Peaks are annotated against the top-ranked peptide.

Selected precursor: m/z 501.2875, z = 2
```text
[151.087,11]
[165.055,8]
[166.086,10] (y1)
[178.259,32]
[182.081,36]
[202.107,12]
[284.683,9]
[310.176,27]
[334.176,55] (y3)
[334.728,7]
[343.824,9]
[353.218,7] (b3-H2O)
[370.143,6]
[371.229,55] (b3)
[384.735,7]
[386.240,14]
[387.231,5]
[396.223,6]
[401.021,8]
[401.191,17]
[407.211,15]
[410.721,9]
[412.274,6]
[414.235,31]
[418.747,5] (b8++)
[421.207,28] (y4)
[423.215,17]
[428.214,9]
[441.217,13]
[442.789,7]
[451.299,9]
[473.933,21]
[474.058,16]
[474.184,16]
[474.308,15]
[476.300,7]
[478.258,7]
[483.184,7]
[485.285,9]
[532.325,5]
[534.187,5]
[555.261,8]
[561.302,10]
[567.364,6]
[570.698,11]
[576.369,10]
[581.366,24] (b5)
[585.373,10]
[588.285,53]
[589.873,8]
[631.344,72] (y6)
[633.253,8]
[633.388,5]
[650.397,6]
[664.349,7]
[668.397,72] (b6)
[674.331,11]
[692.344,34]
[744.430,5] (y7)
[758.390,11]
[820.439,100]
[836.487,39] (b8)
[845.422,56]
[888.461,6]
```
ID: KELPLSPAF
How sure: almost certain, 99%
PTMs: none
Formula: C48H76N10O13
Monoisotopic mass: 1000.5593 Da
Precursor error: +1.1 ppm
Intensity explained: 32%
Bonds covered: 5 of 8
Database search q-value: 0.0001
Protein's organism: Homo sapiens
Precursor neutral mass: 1000.560 Da
Another precursor seems to contribute: GVSGIFMKY (2+), giving 182.08 [y1], 310.18 [y2], 414.24 [b5], 441.22 [y3], 561.30 [b6], 588.29 [y4], 692.34 [b7], 758.39 [y6], 820.44 [b8], 845.42 [y7]

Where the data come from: The biological material was derived from Homo sapiens. The sample: material: brain tumor tissue; clinical group: medulloblastoma; extract: HLA class I immunoprecipitation (W6/32). Protease treatment was omitted before the peptides were measured. MS instrument: Orbitrap Fusion Lumos | fragmentation: CID.